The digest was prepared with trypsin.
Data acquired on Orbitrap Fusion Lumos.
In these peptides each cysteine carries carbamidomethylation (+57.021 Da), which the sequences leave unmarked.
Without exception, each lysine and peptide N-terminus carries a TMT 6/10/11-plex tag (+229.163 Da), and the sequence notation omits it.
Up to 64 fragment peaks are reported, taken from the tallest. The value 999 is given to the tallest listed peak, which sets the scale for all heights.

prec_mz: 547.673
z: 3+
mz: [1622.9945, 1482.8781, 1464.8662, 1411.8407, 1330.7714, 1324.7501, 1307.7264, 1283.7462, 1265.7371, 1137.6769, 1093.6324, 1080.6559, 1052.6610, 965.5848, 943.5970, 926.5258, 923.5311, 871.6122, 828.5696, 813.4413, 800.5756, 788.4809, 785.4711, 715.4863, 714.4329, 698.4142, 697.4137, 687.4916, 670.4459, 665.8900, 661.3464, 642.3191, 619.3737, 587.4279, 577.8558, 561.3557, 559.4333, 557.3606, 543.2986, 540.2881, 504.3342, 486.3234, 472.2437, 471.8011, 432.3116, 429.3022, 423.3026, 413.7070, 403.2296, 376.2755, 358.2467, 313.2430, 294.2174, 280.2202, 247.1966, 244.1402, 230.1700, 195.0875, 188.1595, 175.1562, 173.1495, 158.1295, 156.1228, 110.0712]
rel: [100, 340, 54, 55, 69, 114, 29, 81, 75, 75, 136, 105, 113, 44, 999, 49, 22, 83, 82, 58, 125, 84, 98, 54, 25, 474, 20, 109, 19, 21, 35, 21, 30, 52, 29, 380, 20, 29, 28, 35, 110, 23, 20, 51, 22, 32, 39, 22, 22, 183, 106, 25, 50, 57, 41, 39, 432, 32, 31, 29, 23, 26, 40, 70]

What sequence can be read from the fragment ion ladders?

The precursor ion at m/z 547.673 carries charge 3+, so its neutral mass is 1639.997 Da.

The y-ion series, read from the C-terminus, with a start of 19.018 (water plus a proton):
y1 376.2755: +357.2577 = K(+229.16)
y2 504.3342: +128.0587 = Q
y3 561.3557: +57.0215 = G
y4 698.4142: +137.0585 = H
y5 813.4413: +115.0271 = D
y6 926.5258: +113.0845 = L/I
Remainder from the last y ion to MH+: 714.48 = possibly K(+229.16) + Q, after taking off the terminal +229.16

b-ion ladder, read starting at the N-terminus, from a single proton (1.007):
b1 587.4279: +586.4206 = K(+229.16) with the terminal +229.16
b2 715.4863: +128.0584 = Q
b3 828.5696: +113.0833 = L/I
b4 943.5970: +115.0274 = D
b5 1080.6559: +137.0589 = H
b6 1137.6769: +57.0210 = G
b7 1265.7371: +128.0602 = Q
Spacing between the final b ion and MH+ minus water: 357.26 = K(+229.16)

matched_peptide = KQLDHGQK; calculated_mass = 1639.998 Da. Caveat: nothing in these steps tells L from I.

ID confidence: 0.99
Labelled peaks:
mz,ion
110.0712,Imm-H
195.0875,int HG
230.1700,intact tag
294.2174,b1^2
358.2467,b2^2
376.2755,y1
486.3234,y2-H2O
504.3342,y2
559.4333,a1
561.3557,y3
587.4279,b1
687.4916,a2
698.4142,y4
715.4863,b2
800.5756,a3
813.4413,y5
828.5696,b3
926.5258,y6
943.5970,b4
1052.6610,a5
1080.6559,b5
1137.6769,b6
1265.7371,b7